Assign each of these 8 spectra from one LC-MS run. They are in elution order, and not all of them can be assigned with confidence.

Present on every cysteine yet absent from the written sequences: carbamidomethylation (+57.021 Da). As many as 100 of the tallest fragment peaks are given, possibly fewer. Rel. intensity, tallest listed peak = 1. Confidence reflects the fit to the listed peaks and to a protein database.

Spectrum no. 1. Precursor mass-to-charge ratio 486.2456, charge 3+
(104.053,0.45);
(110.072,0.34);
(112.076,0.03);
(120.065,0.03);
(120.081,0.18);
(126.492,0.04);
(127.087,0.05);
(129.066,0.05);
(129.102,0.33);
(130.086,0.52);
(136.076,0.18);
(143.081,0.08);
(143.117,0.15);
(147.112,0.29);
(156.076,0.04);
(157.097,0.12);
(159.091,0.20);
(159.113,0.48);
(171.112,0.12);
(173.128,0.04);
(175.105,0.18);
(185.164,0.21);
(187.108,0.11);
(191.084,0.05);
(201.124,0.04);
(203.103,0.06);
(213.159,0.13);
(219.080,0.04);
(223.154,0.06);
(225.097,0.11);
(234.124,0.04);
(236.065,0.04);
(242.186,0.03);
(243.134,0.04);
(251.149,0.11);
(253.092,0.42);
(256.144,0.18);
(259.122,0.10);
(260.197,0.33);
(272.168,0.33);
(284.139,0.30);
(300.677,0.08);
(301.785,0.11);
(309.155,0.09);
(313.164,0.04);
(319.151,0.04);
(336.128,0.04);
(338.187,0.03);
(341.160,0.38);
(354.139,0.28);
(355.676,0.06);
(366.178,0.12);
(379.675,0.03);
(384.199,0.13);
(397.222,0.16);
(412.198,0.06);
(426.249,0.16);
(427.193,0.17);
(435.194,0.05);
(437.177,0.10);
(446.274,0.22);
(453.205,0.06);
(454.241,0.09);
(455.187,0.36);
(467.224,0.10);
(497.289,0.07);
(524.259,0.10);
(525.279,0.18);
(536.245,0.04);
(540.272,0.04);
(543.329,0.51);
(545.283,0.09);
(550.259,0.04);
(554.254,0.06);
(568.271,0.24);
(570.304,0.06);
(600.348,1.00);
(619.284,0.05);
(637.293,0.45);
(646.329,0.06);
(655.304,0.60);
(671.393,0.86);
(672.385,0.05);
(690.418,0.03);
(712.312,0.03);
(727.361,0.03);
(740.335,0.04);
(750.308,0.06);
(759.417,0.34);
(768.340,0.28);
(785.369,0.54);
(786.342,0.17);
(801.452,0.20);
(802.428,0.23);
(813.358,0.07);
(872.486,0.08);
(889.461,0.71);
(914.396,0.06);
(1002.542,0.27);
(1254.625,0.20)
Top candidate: TTDHISMAGPWLK
Confidence: confident
Elemental formula: C65H101N17O19S | Protein's organism: Sordaria macrospora | Stretches of unproven order: none
Peak identities:
immonium M 104.053
immonium H 110.072
int. AG 129.066
y1-H2O+ 129.102
y1-NH3+ 130.086
y1+ 147.112
immonium W 159.091
int. IS-CO 173.128
a2+ 175.105
int. SM-CO 191.084
int. IS 201.124
b2+ 203.103
int. SM 219.080
int. HI-CO 223.154
int. DH-CO 225.097
y2-H2O+ 242.186
int. HI 251.149
int. DH 253.092
int. PW-CO 256.144
y2+ 260.197
y4++ 272.168
int. PW 284.139
y5++ 300.677
b6-H2O++ 319.151
int. TDH-H2O 336.128
int. GPW 341.160
int. TDH 354.139
int. DHI 366.178
int. PWL 397.222
int. AGPW 412.198
a4+ 427.193
b4-H2O+ 437.177
y3+ 446.274
int. DHIS 453.205
int. GPWL 454.241
b4+ 455.187
int. TDHI 467.224
y4+ 543.329
b5-H2O+ 550.259
b5+ 568.271
y10++ 570.304
y5+ 600.348
b6-H2O+ 637.293
b6+ 655.304
y6+ 671.393
b7-H2O+ 768.340
b7+ 786.342
y7+ 802.428
y8+ 889.461
b9+ 914.396
y9+ 1002.542
y11+ 1254.625

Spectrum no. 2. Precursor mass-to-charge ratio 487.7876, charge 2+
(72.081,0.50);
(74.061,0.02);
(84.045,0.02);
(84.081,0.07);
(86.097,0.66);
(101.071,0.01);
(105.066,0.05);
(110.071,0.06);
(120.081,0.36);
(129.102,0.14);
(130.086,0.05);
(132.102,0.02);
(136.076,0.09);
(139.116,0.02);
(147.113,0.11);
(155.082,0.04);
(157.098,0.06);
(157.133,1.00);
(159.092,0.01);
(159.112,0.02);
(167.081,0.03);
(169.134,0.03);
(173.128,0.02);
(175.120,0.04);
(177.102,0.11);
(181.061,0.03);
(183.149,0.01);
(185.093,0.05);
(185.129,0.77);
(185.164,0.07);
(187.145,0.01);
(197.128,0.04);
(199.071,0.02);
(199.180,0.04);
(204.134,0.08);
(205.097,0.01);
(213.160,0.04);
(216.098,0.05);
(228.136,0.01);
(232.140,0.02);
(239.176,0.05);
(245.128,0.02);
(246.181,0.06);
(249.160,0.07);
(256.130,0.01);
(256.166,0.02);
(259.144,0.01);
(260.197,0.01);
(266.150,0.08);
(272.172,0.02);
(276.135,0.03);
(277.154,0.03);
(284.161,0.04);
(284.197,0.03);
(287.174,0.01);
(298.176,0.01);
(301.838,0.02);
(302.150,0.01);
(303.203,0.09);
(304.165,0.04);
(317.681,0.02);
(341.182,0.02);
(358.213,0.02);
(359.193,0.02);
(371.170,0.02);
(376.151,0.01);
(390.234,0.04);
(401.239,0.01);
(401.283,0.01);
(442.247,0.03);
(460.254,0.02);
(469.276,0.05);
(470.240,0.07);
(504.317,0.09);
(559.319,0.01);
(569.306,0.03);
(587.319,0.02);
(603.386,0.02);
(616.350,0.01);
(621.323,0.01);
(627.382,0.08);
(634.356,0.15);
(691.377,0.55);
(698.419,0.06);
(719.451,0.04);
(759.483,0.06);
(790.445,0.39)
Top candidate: ALVGFPSVGK
Confidence: confident
Elemental formula: C46H75N11O12 | Protein's organism: Sordaria macrospora | Stretches of unproven order: A1-L2, F5-P6
Peak identities:
immonium V 72.081
immonium K-NH3 84.081
immonium L/I 86.097
immonium F 120.081
y1-H2O+ 129.102
y1-NH3+ 130.086
y1+ 147.113
int. VG 157.098
a2+ 157.133
int. PS-H2O 167.081
int. GF-CO 177.102
int. PS 185.093
b2+ 185.129
int. LV-CO 185.164
y2+ 204.134
int. GF 205.097
int. LV 213.160
int. FP 245.128
int. PSV-H2O 266.150
int. PSV 284.161
b3+ 284.197
int. GFP 302.150
y3+ 303.203
int. VGF 304.165
y6++ 317.681
int. PSVG 341.182
y4+ 390.234
y5-H2O+ 469.276
y6-H2O+ 616.350
y6+ 634.356
y7+ 691.377
y8+ 790.445

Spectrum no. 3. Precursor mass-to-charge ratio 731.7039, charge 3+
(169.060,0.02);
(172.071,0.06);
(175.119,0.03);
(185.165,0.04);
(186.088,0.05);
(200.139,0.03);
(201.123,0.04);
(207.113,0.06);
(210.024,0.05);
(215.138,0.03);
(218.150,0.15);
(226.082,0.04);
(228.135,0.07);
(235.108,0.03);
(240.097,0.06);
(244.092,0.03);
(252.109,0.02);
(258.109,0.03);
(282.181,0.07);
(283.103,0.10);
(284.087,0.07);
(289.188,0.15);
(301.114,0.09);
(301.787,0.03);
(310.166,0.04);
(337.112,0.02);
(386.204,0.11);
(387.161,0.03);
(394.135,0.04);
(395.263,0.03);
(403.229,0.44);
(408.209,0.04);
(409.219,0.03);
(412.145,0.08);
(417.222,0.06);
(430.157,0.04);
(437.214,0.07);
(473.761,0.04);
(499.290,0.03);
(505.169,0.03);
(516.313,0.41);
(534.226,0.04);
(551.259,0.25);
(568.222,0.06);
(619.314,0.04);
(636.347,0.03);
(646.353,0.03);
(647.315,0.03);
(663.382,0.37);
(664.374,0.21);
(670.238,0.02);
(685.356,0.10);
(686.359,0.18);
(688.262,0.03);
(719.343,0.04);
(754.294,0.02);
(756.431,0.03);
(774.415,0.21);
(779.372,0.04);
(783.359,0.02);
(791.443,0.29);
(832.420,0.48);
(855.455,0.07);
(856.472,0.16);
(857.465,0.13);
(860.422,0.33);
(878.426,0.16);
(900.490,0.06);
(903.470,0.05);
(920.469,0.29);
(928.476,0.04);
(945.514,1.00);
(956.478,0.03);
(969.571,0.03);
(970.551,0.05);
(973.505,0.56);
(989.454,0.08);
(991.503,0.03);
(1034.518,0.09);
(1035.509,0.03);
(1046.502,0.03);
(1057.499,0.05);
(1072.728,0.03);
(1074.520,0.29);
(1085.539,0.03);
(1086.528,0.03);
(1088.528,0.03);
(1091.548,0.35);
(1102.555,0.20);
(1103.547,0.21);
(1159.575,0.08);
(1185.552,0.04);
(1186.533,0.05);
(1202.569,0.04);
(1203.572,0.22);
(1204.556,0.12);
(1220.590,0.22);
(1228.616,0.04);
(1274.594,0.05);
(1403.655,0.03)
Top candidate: LGEHNID[-18.0106]VLEGNEQFINAAK
Confidence: leaning
Peak identities:
int. GN 172.071
int. NA 186.088
y2-H2O+ 200.139
y2-NH3+ 201.123
y2+ 218.150
int. NE-H2O 226.082
int. NI 228.135
int. EQ-H2O 240.097
int. NE 244.092
int. HN 252.109
int. EQ 258.109
int. EGN-H2O 283.103
y3+ 289.188
int. EGN 301.114
y4-NH3+ 386.204
y4+ 403.229
a4+ 409.219
int. EGNE 430.157
b4+ 437.214
y5-NH3+ 499.290
y5+ 516.313
b5-NH3+ 534.226
b5+ 551.259
y6-NH3+ 646.353
b6-NH3+ 647.315
y6+ 663.382
y7-NH3+ 774.415
y7+ 791.443
b8+ 860.422
a9+ 945.514
b9-NH3+ 956.478
b9+ 973.505
y9+ 1034.518
y10-NH3+ 1074.520
b10-NH3+ 1085.539
y10+ 1091.548
b10+ 1102.555
b11+ 1159.575
y11-H2O+ 1202.569
y11-NH3+ 1203.572
y11+ 1220.590

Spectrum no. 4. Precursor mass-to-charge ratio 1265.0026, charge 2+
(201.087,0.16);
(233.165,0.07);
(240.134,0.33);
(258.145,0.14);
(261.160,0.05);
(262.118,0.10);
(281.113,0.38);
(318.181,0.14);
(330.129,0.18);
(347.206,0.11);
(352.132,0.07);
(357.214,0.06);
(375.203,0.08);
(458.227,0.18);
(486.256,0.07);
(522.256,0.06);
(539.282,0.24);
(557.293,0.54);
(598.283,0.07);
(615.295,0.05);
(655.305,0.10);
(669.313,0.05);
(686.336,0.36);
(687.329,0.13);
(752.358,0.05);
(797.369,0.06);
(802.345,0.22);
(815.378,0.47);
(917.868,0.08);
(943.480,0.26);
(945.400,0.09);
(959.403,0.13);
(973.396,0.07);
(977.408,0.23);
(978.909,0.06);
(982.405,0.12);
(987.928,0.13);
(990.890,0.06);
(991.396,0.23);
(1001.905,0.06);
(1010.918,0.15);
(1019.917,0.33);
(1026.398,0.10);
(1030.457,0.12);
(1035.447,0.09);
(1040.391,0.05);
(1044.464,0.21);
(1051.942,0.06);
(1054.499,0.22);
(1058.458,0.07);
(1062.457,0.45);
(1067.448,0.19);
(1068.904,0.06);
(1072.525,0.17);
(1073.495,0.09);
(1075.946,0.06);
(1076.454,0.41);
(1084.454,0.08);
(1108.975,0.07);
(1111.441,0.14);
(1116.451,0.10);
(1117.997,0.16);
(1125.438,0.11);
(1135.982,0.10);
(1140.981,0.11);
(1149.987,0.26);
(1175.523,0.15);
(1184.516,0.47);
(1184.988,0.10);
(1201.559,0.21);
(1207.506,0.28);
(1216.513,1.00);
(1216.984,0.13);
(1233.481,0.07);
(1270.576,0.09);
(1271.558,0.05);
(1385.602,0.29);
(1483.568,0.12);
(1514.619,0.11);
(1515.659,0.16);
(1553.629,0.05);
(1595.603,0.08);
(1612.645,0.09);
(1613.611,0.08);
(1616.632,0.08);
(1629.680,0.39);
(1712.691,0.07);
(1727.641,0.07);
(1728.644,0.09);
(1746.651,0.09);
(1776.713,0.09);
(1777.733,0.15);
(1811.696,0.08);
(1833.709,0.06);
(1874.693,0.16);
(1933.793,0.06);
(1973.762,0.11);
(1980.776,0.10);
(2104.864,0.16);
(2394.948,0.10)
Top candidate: AEEKVEEKEES[+79.9663]DEDM[+15.9949]GFGLFD
Confidence: fairly confident
Elemental formula: C103H154N23O47PS | Protein's organism: Sordaria macrospora | Stretches of unproven order: A1-E2, S11-D12, F17-L19, F20-D21
Peak identities:
b2+ 201.087
int. LF-CO 233.165
int. EK-H2O 240.134
int. EK 258.145
int. LF 261.160
int. GFG 262.118
y2+ 281.113
int. FGL 318.181
b3+ 330.129
int. M[+15.9949]GF 352.132
int. EKV 357.214
int. GFGL 375.203
b4+ 458.227
int. EEKV 486.256
b5-H2O+ 539.282
b5+ 557.293
y5+ 598.283
y6+ 655.305
b6-NH3+ 669.313
b6+ 686.336
b7-H2O+ 797.369
y7+ 802.345
b7+ 815.378
b8+ 943.480
b17-H3PO4++ 990.890
b9-H2O+ 1054.499
b9+ 1072.525
b19-H3PO4++ 1075.946
b10-NH3+ 1184.516
b10+ 1201.559
b11-H3PO4+ 1270.576
b12-H3PO4+ 1385.602
b12+ 1483.568
b13-NH3+ 1595.603
b13+ 1612.645
y14-H3PO4+ 1616.632
b14-H3PO4+ 1629.680
b14+ 1727.641
b14+ M+1 1728.644
b15-H3PO4+ 1776.713
b16-H3PO4+ 1833.709
b15+ 1874.693
b17-H3PO4+ 1980.776

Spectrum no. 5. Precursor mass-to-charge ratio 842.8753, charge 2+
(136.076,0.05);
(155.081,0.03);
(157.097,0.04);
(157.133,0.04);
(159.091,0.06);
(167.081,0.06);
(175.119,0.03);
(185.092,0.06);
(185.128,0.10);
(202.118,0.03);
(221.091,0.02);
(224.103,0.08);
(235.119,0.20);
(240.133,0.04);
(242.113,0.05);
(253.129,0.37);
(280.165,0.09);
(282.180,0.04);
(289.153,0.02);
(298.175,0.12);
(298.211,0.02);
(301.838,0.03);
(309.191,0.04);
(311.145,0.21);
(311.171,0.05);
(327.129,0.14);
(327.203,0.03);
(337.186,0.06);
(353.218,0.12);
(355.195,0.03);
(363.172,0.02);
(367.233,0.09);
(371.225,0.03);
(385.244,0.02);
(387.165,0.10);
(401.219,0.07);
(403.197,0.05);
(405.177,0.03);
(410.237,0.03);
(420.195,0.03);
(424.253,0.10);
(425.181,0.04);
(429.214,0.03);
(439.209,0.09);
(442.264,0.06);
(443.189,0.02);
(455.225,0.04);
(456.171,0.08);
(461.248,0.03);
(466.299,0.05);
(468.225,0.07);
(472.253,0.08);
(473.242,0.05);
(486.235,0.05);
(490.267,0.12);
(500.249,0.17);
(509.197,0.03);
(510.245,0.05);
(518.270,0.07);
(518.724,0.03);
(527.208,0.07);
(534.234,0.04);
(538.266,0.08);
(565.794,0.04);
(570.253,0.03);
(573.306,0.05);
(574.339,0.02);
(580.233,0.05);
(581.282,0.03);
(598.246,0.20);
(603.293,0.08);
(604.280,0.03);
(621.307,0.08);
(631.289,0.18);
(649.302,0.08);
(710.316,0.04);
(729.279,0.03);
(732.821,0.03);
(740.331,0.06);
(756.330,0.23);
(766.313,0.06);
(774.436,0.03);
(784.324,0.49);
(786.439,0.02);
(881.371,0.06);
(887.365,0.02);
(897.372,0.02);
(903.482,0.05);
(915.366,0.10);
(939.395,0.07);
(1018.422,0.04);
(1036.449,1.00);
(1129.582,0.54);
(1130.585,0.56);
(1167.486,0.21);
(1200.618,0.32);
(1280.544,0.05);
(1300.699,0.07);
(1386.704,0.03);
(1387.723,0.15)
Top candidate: YGPSLMPGGDEAAWPH
Confidence: confident
Elemental formula: C76H105N19O23S | Protein's organism: Sordaria macrospora | Stretches of unproven order: Y1-G2, P3-S4, G8-D10, P15-H16
Peak identities:
immonium Y 136.076
immonium W 159.091
b2+ 221.091
int. GPS-H2O 224.103
y2-H2O+ 235.119
int. GPS 242.113
y2+ 253.129
int. PSL-H2O 280.165
int. PSL 298.175
int. PGGD 327.129
int. GPSL 355.195
b4-H2O+ 387.165
b4+ 405.177
int. PSLM 429.214
y3+ 439.209
int. PGGDE 456.171
b5-H2O+ 500.249
y4+ 510.245
y10++ 518.724
int. PGGDEA 527.208
y5+ 581.282
a6+ 621.307
b6-H2O+ 631.289
b6+ 649.302
y6+ 710.316
y9+ 939.395
y10+ 1036.449
y11+ 1167.486

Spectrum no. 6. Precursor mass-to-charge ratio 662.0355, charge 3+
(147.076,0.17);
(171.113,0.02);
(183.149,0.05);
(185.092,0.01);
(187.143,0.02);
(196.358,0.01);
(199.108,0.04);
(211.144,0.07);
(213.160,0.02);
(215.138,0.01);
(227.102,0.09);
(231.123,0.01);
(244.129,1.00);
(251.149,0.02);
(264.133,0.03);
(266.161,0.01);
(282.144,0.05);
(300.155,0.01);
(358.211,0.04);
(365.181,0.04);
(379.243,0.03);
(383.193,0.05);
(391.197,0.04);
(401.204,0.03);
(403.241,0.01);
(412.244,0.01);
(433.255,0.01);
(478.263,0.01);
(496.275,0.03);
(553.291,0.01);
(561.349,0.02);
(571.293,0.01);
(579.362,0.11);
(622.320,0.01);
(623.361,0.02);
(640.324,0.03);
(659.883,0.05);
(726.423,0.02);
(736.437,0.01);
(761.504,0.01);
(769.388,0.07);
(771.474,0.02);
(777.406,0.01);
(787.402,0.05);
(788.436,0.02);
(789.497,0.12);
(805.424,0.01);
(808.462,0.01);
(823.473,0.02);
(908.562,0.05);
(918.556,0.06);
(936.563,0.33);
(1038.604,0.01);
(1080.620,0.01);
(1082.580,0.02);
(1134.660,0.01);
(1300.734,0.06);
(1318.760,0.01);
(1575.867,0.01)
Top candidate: KHLSLPLFPTTTIGSFPQ
Confidence: confident
Elemental formula: C94H146N22O25 | Protein's organism: Sordaria macrospora | Stretches of unproven order: K1-H2, S4-L5, P6-L7, P9-T10, T11-S15
Peak identities:
y1+ 147.076
int. IG 171.113
int. LP-CO 183.149
int. TI-CO 187.143
int. PT 199.108
int. LP 211.144
int. TI 215.138
y2-NH3+ 227.102
y2+ 244.129
int. HL 251.149
b2+ 266.161
int. PTT-H2O 282.144
int. PTT 300.155
int. PLF 358.211
b3+ 379.243
y3+ 391.197
int. PTTT 401.204
b5-H2O+ 561.349
b5+ 579.362
b12-H2O++ 659.883
a7+ 761.504
b15-H2O++ 788.436
b7+ 789.497
b8-H2O+ 918.556
b8+ 936.563
b10+ 1134.660
b12-H2O+ 1318.760
b15-H2O+ 1575.867

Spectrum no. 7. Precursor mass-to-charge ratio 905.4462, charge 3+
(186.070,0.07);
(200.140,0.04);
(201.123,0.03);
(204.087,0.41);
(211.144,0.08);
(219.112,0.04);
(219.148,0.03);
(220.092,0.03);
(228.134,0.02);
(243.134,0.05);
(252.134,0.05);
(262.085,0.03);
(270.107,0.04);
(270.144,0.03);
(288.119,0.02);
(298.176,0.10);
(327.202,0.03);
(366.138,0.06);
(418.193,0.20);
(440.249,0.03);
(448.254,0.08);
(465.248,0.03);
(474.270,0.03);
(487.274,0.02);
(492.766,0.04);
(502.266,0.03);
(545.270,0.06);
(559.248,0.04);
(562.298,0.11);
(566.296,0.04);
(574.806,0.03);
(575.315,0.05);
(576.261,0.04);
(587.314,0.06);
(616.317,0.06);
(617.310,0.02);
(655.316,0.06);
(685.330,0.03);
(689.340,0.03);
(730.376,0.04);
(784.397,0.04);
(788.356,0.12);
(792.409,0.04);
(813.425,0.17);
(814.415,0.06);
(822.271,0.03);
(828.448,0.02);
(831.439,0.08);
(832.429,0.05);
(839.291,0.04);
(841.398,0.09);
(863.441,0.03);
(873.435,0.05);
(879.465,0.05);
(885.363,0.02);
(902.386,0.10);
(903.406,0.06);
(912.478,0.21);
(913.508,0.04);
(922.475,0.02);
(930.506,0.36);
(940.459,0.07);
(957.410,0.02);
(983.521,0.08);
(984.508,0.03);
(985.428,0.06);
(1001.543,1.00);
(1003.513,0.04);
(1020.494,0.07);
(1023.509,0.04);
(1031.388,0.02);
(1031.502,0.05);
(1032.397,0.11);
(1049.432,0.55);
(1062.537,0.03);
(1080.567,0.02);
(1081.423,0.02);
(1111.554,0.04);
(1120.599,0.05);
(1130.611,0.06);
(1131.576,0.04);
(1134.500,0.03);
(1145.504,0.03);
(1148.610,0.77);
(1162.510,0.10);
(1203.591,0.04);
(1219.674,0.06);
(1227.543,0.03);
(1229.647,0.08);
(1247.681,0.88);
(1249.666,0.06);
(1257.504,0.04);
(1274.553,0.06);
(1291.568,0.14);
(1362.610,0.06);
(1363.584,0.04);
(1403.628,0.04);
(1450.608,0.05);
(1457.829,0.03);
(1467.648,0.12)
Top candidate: KVGYNPATVAFVPISGFNGDNM[+15.9949]LEAS
Confidence: fairly confident
Elemental formula: C121H184N30O39S | Protein's organism: Sordaria macrospora | Stretches of unproven order: K1-Y4, P6-T8, P13-I14, S15-S26
Peak identities:
int. TV 201.123
b2-NH3+ 211.144
int. AF 219.112
int. LE 243.134
int. PAT-H2O 252.134
int. NM[+15.9949] 262.085
int. PAT 270.144
y3-H2O+ 288.119
int. PIS 298.176
int. PATVA 440.249
b4+ 448.254
b10-NH3++ 492.766
int. PISGF 502.266
b5-NH3+ 545.270
b5+ 562.298
b11-NH3++ 566.296
b11++ 574.806
b8-H2O+ 813.425
b8-NH3+ 814.415
b8+ 831.439
y9-CH4SO+ 902.386
b9+ 930.506
b10-H2O+ 983.521
b10-NH3+ 984.508
b10+ 1001.543
b11-H2O+ 1130.611
b11-NH3+ 1131.576
b11+ 1148.610
b12+ 1247.681
y12+ 1257.504
y14-NH3+ 1450.608
b14+ 1457.829
y14+ 1467.648

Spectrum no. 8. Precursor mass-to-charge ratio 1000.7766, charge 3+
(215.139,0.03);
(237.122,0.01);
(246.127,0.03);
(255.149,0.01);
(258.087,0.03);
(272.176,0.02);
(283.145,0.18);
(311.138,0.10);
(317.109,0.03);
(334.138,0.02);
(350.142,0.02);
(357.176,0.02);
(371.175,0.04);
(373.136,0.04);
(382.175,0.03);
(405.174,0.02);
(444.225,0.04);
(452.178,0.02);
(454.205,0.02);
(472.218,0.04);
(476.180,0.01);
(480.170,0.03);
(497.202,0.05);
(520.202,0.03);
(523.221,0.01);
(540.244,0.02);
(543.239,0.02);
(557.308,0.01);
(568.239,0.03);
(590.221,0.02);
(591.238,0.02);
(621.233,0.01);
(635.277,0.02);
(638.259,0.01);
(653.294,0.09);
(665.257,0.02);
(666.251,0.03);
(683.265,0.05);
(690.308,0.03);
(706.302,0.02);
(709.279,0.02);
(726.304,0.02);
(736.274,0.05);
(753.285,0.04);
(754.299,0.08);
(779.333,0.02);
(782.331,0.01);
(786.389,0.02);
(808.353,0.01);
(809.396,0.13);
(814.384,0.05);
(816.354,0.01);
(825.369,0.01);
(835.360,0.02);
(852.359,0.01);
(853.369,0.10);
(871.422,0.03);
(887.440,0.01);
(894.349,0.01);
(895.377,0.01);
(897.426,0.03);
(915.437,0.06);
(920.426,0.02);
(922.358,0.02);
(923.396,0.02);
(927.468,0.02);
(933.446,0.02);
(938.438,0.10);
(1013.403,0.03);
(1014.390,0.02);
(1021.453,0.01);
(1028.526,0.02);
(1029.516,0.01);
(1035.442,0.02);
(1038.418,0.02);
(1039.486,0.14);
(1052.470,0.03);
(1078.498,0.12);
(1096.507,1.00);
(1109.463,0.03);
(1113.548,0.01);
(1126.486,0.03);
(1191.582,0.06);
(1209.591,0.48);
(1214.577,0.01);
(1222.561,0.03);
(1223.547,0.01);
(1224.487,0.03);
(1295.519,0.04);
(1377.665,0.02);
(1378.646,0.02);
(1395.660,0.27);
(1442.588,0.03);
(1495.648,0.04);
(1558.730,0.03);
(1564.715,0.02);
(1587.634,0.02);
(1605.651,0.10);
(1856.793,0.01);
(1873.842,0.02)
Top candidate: YFADADAVCISDNYWLGTERPCLTY
Confidence: confident
Elemental formula: C134H190N32O43S2 | Protein's organism: Sordaria macrospora | Stretches of unproven order: Y1-F2, S11-N13, P21-Y25
Peak identities:
int. LT 215.139
a2+ 283.145
b2+ 311.138
int. SDN 317.109
int. FAD 334.138
int. ADAV 357.176
int. PCL 371.175
int. ADAD 373.136
b3+ 382.175
int. FADA 405.174
int. AVCI 444.225
int. PCLT 472.218
int. CISD 476.180
int. SDNY 480.170
b4+ 497.202
y9-NH3++ 540.244
b5+ 568.239
y5+ 653.294
b6-H2O+ 665.257
b6+ 683.265
a7+ 726.304
b7+ 754.299
y6+ 809.396
b8-H2O+ 835.360
b8+ 853.369
y7-H2O+ 920.426
y7+ 938.438
b9+ 1013.403
y8+ 1039.486
y9-H2O+ 1078.498
y9+ 1096.507
b10+ 1126.486
y10-H2O+ 1191.582
y10+ 1209.591
y11-H2O+ 1377.665
y11-NH3+ 1378.646
y11+ 1395.660
b13+ 1442.588
y12+ 1558.730
b14-H2O+ 1587.634
b14+ 1605.651

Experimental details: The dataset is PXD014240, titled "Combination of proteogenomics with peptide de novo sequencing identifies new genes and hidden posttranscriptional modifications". The biological source of the sample is Sordaria macrospora. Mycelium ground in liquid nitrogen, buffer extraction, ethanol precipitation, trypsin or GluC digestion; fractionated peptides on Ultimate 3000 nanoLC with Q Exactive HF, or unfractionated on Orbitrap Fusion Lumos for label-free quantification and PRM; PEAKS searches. The sample: strain: R19027 (wild type); genotype: wild type; genome: PRJNA391581; material: mycelium; time: 7 days; medium: BMM liquid medium; method: trypsin digestion, pH 8. Protease: trypsin.